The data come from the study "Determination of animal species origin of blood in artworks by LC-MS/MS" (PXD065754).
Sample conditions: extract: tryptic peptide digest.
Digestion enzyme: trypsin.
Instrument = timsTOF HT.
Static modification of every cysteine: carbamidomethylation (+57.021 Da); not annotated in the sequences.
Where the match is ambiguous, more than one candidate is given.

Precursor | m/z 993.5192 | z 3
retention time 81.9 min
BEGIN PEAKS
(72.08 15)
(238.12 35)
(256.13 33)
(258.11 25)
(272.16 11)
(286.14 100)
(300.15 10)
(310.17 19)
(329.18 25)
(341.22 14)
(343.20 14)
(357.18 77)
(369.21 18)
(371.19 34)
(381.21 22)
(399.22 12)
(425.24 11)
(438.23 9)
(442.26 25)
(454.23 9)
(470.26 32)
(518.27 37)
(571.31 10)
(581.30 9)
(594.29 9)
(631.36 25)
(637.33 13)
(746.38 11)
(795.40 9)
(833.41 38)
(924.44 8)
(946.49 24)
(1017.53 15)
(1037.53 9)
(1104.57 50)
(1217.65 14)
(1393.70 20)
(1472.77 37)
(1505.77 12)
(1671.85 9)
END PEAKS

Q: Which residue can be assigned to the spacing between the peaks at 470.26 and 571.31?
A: The gap equals 101.05 and corresponds to threonine (T), which has a residue mass of 101.05.

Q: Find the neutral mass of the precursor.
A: The value is 2977.536 Da, the product of (m/z − 1.00728) and 3.

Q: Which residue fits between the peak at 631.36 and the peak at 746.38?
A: That is a gap of 115.02, so it matches aspartate (D) (residue mass 115.03).

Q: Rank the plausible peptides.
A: VADALTTAVAHLDDLPSALSALSDLHAYK - firm, 99%

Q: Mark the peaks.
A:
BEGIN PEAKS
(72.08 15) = immonium V
(238.12 35) = int PSA-H2O
(256.13 33) = int PSA
(258.11 25) = int ADA
(272.16 11) = int TAV
(286.14 100) = b3
(300.15 10) = int DAL
(310.17 19) = y2
(329.18 25) = a4
(341.22 14) = none
(343.20 14) = int TAVA
(357.18 77) = b4
(369.21 18) = int LPSA
(371.19 34) = int ADAL
(381.21 22) = y3
(399.22 12) = none
(425.24 11) = none
(438.23 9) = none
(442.26 25) = a5
(454.23 9) = none
(470.26 32) = b5
(518.27 37) = y4
(571.31 10) = b6
(581.30 9) = none
(594.29 9) = none
(631.36 25) = y5
(637.33 13) = none
(746.38 11) = y6
(795.40 9) = none
(833.41 38) = y7
(924.44 8) = none
(946.49 24) = y8
(1017.53 15) = y9
(1037.53 9) = none
(1104.57 50) = y10
(1217.65 14) = y11
(1393.70 20) = b14
(1472.77 37) = y14
(1505.77 12) = none
(1671.85 9) = none
END PEAKS

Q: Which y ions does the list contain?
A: y2, y3, y4, y5, y6, y7, y8, y9, y10, y11 and y14.

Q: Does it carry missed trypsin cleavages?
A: None.

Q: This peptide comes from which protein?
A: Hemoglobin subunit alpha1 (HBQ1, A0A5B8JID5, Canis lupus), residues 63 to 91.